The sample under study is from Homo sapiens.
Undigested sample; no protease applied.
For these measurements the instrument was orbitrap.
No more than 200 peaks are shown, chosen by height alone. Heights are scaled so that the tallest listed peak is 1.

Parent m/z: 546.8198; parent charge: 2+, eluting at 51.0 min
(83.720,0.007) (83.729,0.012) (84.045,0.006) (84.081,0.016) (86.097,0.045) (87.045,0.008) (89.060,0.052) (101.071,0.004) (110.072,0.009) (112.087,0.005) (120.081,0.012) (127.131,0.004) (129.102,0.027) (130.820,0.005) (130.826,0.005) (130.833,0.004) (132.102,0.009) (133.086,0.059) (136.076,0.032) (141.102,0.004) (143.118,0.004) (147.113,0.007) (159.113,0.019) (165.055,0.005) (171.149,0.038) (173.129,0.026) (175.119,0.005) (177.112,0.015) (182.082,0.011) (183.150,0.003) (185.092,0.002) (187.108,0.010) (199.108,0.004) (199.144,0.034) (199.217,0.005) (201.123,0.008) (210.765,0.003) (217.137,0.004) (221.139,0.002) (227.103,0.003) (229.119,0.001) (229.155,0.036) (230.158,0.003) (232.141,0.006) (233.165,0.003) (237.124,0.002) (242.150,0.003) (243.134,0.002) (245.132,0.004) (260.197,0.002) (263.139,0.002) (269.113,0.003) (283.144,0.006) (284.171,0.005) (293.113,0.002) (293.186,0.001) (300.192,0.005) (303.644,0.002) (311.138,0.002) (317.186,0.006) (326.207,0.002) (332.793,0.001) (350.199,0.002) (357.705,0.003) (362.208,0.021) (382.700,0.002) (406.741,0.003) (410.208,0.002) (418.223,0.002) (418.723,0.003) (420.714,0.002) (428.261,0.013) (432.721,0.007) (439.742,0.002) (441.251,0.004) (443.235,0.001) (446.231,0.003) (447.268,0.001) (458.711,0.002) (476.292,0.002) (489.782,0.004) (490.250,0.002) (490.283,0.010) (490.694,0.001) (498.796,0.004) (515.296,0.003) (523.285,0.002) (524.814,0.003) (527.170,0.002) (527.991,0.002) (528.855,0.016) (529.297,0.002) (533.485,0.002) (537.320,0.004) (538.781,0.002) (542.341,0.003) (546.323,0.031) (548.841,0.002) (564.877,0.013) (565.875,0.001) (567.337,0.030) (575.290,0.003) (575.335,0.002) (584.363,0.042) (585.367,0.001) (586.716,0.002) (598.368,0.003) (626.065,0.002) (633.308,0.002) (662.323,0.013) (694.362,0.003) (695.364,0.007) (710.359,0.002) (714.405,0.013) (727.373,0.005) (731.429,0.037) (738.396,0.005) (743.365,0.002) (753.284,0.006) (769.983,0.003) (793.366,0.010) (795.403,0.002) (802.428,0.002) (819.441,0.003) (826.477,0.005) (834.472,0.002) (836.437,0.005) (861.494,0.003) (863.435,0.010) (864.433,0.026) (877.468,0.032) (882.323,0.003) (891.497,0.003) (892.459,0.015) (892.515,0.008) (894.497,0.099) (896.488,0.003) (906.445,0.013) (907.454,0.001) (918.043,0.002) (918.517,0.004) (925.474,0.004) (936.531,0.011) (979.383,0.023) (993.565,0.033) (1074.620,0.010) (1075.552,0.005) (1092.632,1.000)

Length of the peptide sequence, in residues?
The peptide has 9 residues.

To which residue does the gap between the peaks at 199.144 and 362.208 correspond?
Delta = 163.064; match: tyrosine (Y) (residue mass 163.063).

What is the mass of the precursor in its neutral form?
1091.625 Da, obtained as 2 × (m/z − 1.00728).

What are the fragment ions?
175.119 -> y1+, 232.141 -> y2+, 584.363 -> y5+, 731.429 -> y6+, 894.497 -> y7+, 993.565 -> y8+, 199.144 -> b2+, 362.208 -> b3+, 861.494 -> b7+, 918.517 -> b8+, 567.337 -> y5-NH3+, 284.171 -> y5-NH3++, 714.405 -> y6-NH3+, 357.705 -> y6-NH3++, 877.468 -> y7-NH3+, 171.149 -> a2+, 1092.632 -> precursor+, 410.208 -> VYF internal, 112.087 -> immonium R-NH3, 120.081 -> immonium F, 136.076 -> immonium Y, 585.367 -> y5+ 13C

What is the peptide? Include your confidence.
VVYFPVRGR
Est. probability: 0.99